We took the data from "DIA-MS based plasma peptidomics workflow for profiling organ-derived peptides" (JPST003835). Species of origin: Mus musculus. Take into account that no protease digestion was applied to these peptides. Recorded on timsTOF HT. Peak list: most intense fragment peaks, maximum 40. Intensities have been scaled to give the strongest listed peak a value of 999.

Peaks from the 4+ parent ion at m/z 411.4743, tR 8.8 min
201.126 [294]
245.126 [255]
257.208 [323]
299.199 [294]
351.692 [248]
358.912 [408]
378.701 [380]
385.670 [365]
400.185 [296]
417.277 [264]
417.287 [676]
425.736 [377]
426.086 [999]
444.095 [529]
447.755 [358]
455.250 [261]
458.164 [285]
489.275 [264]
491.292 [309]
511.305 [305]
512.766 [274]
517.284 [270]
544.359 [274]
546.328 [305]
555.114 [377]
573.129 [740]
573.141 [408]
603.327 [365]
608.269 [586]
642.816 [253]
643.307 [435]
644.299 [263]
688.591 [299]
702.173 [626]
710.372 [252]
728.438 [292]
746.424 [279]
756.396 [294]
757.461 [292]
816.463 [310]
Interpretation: AQKEADLAAQAEAAKK, probability 90%
Mods: none; Molecular formula: C69H119N21O25; Precursor mass error: -0.3 ppm; Backbone bonds with an ion: 5 of 15; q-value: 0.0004; Order not shown by the fragments: A1-D6, A9-A11, A13-K16
Peak labels: 417.287 = y4, 643.307 = b6, 378.701 = b7^2+, 816.463 = y8, 546.328 = y5, 756.396 = b7